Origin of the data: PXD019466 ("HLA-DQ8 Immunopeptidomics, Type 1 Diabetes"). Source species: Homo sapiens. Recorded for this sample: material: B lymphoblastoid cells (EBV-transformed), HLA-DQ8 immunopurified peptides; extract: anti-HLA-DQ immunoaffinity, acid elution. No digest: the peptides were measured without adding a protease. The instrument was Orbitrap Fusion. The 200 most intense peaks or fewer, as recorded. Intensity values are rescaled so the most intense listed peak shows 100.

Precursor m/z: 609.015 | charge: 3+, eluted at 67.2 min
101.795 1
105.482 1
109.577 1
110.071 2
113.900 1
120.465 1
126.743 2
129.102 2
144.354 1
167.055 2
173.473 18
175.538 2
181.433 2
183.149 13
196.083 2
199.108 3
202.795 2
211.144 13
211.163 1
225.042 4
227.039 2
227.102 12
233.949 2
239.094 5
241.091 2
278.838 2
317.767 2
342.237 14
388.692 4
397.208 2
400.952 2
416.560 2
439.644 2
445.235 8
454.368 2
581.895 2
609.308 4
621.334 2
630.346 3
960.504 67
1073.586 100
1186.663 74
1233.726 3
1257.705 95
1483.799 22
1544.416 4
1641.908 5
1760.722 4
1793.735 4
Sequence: HPRQEQIALLAPEPLL 90%
PTMs: none | Calculated monoisotopic mass: 1824.0258 Da | Explained intensity: 81% | Bond coverage: 7 of 15 | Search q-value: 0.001 | Precursor neutral mass: 1824.023 Da
Annotated peaks:
342.24  y3
388.69  b6²⁺
445.24  b7²⁺
960.50  b8
1073.59  b9
1186.66  b10
1257.71  b11
1483.80  b13
183.15  int. PL-CO
199.11  int. PE-CO
211.14  int. PL
227.10  int. PE
110.07  immonium H